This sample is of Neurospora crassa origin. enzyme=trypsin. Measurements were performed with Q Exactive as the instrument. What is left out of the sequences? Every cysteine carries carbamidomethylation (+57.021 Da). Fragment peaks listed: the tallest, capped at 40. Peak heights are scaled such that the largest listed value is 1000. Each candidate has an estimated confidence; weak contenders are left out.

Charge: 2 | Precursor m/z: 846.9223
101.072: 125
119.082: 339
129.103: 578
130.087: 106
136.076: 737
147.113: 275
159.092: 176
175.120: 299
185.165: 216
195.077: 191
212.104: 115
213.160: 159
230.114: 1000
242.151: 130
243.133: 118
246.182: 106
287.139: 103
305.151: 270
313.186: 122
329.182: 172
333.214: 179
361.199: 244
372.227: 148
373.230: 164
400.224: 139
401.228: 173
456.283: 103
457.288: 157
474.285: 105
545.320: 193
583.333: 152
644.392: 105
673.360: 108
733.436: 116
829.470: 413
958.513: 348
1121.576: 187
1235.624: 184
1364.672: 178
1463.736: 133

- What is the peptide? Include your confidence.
    TQVENYEGQVAIWR	almost certain, 99%

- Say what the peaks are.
  101.072 immonium Q | 136.076 immonium Y | 159.092 immonium W | 175.120 y1 | 212.104 b2-H2O | 230.114 b2 | 329.182 b3 | 361.199 y2 | 474.285 y3 | 545.320 y4 | 644.392 y5 | 829.470 y7 | 958.513 y8 | 1121.576 y9 | 1235.624 y10 | 1364.672 y11 | 1463.736 y12